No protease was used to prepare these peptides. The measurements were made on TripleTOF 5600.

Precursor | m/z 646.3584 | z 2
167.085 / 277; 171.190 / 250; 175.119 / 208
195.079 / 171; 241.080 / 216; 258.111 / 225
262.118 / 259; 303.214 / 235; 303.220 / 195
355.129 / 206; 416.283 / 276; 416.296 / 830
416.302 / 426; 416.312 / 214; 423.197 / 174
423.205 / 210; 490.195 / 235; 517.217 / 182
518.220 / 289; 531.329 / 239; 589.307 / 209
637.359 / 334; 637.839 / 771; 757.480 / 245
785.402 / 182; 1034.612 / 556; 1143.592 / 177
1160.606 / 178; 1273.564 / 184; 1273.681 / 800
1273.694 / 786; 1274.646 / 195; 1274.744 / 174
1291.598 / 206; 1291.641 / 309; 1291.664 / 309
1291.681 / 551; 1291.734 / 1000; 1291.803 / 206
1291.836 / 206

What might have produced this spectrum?
QENYIIDKRL (prob. 98%)

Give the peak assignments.
241.08 = b2-NH3; 258.11 = b2; 355.13 = b3-NH3; 416.30 = y3; 531.33 = y4; 637.36 = prec-H2O++; 637.84 = prec-NH3++; 757.48 = y6; 1034.61 = y8; 1143.59 = b9-NH3; 1160.61 = b9

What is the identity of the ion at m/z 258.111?
m/z 258.111 = b2; the first 2 residues (QE), charge 1+.